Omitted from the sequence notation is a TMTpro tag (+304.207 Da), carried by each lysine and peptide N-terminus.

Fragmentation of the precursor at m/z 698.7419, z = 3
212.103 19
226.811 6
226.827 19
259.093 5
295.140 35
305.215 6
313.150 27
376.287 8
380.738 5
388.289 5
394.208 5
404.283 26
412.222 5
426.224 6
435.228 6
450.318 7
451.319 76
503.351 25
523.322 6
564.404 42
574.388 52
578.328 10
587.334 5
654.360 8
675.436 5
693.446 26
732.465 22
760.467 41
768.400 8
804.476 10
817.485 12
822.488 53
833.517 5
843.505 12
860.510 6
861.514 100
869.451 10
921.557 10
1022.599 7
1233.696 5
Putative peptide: VVAWTPNTVEELK, very high, 99%
Chemical formula: C84[13C]14H158N18[15N]4O27; Calculated mass: 2093.2018 Da; Error: +1.0 ppm; Bonds covered: 11 of 12; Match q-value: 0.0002; Source protein: UgpQ protein (ugpQ, Q6MJG0); Taxon: Bdellovibrio bacteriovorus; Observed mass: 2093.204 Da; Residues whose order the peaks leave open: P6-N7
Fragment matches: 212.10 (int. PN); 259.09 (int. EE); 295.14 (int. TPN-H2O); 305.22 (intact tag); 313.15 (int. TPN); 376.29 (a1); 404.28 (b1); 412.22 (int. PNTV); 451.32 (y1); 503.35 (b2); 564.40 (y2); 574.39 (b3); 675.44 (y3-H2O); 693.45 (y3); 760.47 (b4); 804.48 (y4-H2O); 822.49 (y4); 833.52 (a5); 843.51 (b5-H2O); 861.51 (b5); 921.56 (y5); 1022.60 (y6); 1233.70 (y8)

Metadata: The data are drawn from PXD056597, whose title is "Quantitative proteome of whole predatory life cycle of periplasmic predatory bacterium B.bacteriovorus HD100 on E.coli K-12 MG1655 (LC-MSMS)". The sample originates from Bdellovibrio bacteriovorus HD100. Sample conditions: strain: HD100 and K-12 MG1655; material: cell pellet; genotype: wild type; medium: Ca/HEPES buffer. Proteins were digested with trypsin. Analysis was carried out on Orbitrap Fusion Lumos.